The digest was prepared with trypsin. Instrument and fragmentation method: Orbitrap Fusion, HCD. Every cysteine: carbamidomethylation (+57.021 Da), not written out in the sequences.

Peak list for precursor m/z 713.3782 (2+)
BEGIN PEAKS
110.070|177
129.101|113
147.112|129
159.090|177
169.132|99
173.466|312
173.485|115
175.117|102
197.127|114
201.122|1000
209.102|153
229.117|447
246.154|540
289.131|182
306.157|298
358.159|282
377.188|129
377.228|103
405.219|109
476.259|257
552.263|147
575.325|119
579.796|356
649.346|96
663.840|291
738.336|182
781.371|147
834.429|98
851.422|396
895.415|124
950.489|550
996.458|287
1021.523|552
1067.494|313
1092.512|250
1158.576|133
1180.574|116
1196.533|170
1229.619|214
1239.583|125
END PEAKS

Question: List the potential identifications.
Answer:
#1 VPAHAVITFEDAR [0.99]

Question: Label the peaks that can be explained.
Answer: imm(H) 110.070; a2 169.132; y1 175.117; b2 197.127; int. AH 209.102; y2 246.154; int. PAH 306.157; int. PAHA 377.188; a4 377.228; b4 405.219; b5 476.259; b6 575.325; y10(2+) 579.796; y12(2+) 663.840; y6 738.336; y7 851.422; y8 950.489; y9 1021.523; y10 1158.576; y11 1229.619
Apparently also in the isolation window: DLEATNTQFEEK (2+, m/z 712.83): y1 147.112; b2 229.117; b3 358.159; y4 552.263; y6 781.371; y7 895.415; y8 996.458; y9 1067.494; y10 1196.533